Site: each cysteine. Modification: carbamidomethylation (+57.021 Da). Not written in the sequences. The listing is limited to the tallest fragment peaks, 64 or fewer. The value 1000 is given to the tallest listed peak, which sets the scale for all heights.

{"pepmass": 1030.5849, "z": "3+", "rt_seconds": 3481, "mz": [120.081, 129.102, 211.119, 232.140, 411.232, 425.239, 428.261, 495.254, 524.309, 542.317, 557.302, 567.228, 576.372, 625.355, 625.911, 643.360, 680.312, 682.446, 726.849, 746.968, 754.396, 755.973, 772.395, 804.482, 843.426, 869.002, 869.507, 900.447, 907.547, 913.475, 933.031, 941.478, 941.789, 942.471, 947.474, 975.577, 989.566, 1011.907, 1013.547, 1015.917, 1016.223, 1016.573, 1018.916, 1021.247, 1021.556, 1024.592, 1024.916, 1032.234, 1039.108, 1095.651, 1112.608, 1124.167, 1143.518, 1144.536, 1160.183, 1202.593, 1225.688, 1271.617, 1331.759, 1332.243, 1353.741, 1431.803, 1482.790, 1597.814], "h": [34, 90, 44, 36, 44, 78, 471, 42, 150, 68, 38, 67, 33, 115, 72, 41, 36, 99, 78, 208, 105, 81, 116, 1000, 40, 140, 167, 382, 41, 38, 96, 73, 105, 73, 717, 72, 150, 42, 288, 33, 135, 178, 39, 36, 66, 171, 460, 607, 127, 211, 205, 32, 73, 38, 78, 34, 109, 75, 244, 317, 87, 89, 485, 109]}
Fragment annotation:
232.140 y_2
428.261 y_4
557.302 y_5
772.395 y_7
843.426 y_8
900.447 y_9
1112.608 y_11
1225.688 y_12
1353.741 y_13
1482.790 y_14
1597.814 y_15
1431.803 y_27²⁺
576.372 b_11²⁺
625.911 b_12²⁺
682.446 b_13²⁺
746.968 b_14²⁺
804.482 b_15²⁺
869.002 b_16²⁺
933.031 b_17²⁺
989.566 b_18²⁺
1039.108 b_19²⁺
1095.651 b_20²⁺
1124.167 b_21²⁺
1331.759 b_25²⁺
411.232 y_4-NH3
211.119 b_2-NH3
907.547 b_9-NH3
1024.592 prec-H2O³⁺
1024.916 prec-NH3³⁺
869.507 b_16²⁺ 13C
Interpretation: ARAGSVRLIKVVIEDEQLVLGASQEPVGR, near certain, 99%
Elemental formula: C134H233N41O42
Calculated mass: 3088.7357 Da
Error: -0.9 ppm
Cleavages seen: 16 of 28
Taxon: Homo sapiens
Measured neutral mass: 3088.733 Da

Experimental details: In terms of species, the sample is from Homo sapiens. Digestion protease: trypsin. Peptide fragmentation: HCD.